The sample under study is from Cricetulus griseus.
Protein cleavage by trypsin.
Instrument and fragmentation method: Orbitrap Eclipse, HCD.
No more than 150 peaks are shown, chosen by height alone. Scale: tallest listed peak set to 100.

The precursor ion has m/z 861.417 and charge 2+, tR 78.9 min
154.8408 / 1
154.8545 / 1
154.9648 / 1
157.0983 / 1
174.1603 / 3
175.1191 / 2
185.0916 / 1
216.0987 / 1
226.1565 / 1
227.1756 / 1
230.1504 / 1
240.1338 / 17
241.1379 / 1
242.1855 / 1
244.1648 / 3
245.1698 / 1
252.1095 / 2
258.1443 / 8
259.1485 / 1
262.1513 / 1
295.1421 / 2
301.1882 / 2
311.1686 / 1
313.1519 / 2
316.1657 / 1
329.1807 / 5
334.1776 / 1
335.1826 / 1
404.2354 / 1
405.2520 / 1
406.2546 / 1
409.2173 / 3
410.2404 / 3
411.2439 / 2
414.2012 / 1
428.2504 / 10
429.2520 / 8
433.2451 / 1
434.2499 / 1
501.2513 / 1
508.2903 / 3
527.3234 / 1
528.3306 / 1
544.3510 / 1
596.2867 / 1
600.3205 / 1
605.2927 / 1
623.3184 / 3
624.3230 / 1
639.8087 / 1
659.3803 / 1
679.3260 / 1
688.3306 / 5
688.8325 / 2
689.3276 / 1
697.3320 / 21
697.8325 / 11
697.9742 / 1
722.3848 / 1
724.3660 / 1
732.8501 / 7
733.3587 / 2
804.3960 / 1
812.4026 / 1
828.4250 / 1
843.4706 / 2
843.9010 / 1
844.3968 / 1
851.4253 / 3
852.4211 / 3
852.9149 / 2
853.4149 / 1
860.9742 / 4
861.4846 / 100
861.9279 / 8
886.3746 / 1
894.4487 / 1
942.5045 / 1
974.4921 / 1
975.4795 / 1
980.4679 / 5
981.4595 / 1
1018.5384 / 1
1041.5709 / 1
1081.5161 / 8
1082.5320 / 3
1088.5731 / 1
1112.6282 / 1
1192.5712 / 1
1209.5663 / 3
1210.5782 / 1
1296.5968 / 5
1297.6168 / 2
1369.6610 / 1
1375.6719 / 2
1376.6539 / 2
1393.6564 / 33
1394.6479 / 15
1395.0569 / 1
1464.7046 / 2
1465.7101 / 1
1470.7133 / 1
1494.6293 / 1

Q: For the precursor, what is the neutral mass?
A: Mass (neutral) 1720.819 Da, computed as (m/z − 1.00728) × 2.

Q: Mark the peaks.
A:
ion	m/z
y1	175.1191
y2	262.1513
y3	409.2173
y4	508.2903
y5	623.3184
y6	722.3848
y7	851.4253
y8	980.4679
y9	1081.5161
y10	1209.5663
y10(2+)	605.2927
y11	1296.5968
y12	1393.6564
y12(2+)	697.3320
y13	1464.7046
y13(2+)	732.8501
b3	258.1443
b4	329.1807
y10-H2O(2+)	596.2867
y11-H2O(2+)	639.8087
y12-H2O(2+)	688.3306
b3-H2O	240.1338
b4-H2O	311.1686
b8-H2O	724.3660
a3	230.1504
a4	301.1882
internal PS-CO	157.0983
internal PS	185.0916
internal SQ	216.0987
internal PSQ-H2O	295.1421
internal PSQ	313.1519
internal VFS-H2O	316.1657
internal VFS	334.1776
internal PSQT	414.2012
b3-H2O iso1	241.1379
b3 iso1	259.1485
internal VFS iso1	335.1826
y5 iso1	624.3230
y12-H2O(2+) iso1	688.8325
y12-H2O(2+) iso2	689.3276
y12(2+) iso1	697.8325
y7 iso1	852.4211
y10 iso1	1210.5782
y12 iso1	1394.6479
y13 iso1	1465.7101

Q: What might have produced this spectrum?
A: GSLAPSQTEEVDVFSR (99%)

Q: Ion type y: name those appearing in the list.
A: y1, y2, y3, y4, y5, y6, y7, y8, y9, y10, y11, y12 and y13.

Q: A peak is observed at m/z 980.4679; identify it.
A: mz=980.4679; ion=y8; description=the last 8 residues (EEVDVFSR), charge 1+

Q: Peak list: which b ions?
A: b3 and b4.

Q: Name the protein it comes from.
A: AP2-associated protein kinase 1 (Aak1, A0A9J7GFS3), residues 1032 to 1047; number of other genes with the same peptide: 1.